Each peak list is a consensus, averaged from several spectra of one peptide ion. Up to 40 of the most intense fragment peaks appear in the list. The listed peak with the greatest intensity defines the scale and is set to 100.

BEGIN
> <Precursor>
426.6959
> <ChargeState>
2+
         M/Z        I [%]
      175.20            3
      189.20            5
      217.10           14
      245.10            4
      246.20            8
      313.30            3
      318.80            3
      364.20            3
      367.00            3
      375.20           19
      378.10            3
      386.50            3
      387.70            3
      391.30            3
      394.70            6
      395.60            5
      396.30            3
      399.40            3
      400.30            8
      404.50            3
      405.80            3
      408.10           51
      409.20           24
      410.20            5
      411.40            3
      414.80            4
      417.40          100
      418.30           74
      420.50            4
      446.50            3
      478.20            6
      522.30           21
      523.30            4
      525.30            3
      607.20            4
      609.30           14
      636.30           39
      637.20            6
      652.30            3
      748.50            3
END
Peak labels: 175.20 y1; 217.10 b2; 246.20 y2; 375.20 y3; 417.40 parent-H2O++; 478.20 b4; 522.30 y4; 523.30 y4 iso1; 607.20 b5; 636.30 y5; 637.20 y5 iso1
Hits:
- DTNFEAR, 98%
Matched intensity: 47%
Bond coverage: 5 of 6
From protein: Uncharacterized cyclin-L1-like protein C1296.05c (SPAC1296.05c, O94612)
Protein positions: 107-113

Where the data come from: Sample from Schizosaccharomyces pombe. Precursors were fragmented using CID. Low-resolution MS/MS; allow 0.5 m/z on fragment masses.